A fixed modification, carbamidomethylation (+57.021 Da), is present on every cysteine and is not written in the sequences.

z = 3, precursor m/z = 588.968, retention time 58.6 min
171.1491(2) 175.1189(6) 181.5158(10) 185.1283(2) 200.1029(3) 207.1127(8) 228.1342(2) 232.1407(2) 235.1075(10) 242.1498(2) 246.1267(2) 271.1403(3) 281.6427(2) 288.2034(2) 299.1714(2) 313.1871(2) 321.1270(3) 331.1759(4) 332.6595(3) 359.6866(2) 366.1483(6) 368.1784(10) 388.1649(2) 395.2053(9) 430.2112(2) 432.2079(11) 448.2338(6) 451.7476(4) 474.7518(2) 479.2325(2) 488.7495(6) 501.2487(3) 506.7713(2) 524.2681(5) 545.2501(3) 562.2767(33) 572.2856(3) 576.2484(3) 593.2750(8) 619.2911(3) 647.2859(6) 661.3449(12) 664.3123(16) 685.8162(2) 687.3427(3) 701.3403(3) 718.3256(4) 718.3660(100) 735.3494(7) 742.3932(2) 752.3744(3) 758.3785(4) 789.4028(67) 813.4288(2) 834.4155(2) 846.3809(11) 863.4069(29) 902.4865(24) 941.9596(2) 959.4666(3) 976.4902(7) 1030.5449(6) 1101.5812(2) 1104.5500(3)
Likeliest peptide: YAMLNAAQIAGVNCLR, very high
Modified residues: only the fixed ones
Molecular formula: C75H125N23O22S2
Share of listed intensity explained: 83%
Backbone bonds with an ion: 14 of 15
Protein: Uncharacterized protein (CHLRE_16g677000v5, A0A2K3CVB0)
Taxon: Chlamydomonas reinhardtii
Observed mass: 1763.882 Da
Residues whose order the peaks leave open: Y1-A2
Peak labels: y1 at 175.1189, internal-IA at 185.1283, internal-AQ at 200.1029, a2 at 207.1127, internal-LN at 228.1342, b2 at 235.1075, internal-QI at 242.1498, internal-AAQ at 271.1403, y4²⁺ at 281.6427, y2 at 288.2034, internal-LNA at 299.1714, internal-AQI at 313.1871, y5²⁺ at 331.1759, y6²⁺ at 359.6866, b3 at 366.1483, internal-NCL at 388.1649, y7²⁺ at 395.2053, internal-AMLN at 430.2112, y3 at 448.2338, y8²⁺ at 451.7476, b4 at 479.2325, y4-NH3 at 545.2501, y4 at 562.2767, b5-NH3 at 576.2484, b5 at 593.2750, b6-NH3 at 647.2859, y5 at 661.3449, b6 at 664.3123, y6-NH3 at 701.3403, b7-NH3 at 718.3256, y6 at 718.3660, b7 at 735.3494, y7 at 789.4028, b8-NH3 at 846.3809, b8 at 863.4069, y8 at 902.4865, b9-NH3 at 959.4666, b9 at 976.4902, y9 at 1030.5449, y10 at 1101.5812, b11 at 1104.5500

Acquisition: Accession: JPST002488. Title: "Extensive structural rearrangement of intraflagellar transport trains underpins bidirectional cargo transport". The sample derives from Chlamydomonas reinhardtii. The study determines the structure of retrograde intraflagellar transport trains in Chlamydomonas cilia using cryo-electron tomography and in situ cross-linking mass spectrometry. Cilia from a temperature-sensitive dynein-2 mutant, shifted to the restrictive temperature to enrich retrograde trains, were cross-linked with DSSO during deciliation. Size-exclusion fractions of the digest were analysed by LC-MS in two independent preparations. Recorded for this sample: strain: CC-4422 (dhc1b-3, mt+); genotype: dhc1b-3 temperature-sensitive dynein-2 heavy chain mutant; material: cilia; treatment: 34 °C for 10 hours, in situ DSSO cross-linking; medium: Tris-acetate-phosphate (TAP); extract: DSSO cross-linked peptides, size exclusion chromatography fraction; fraction: SEC C4. The enzyme used for digestion was trypsin. The mass spectrometer used for acquisition was Orbitrap Eclipse.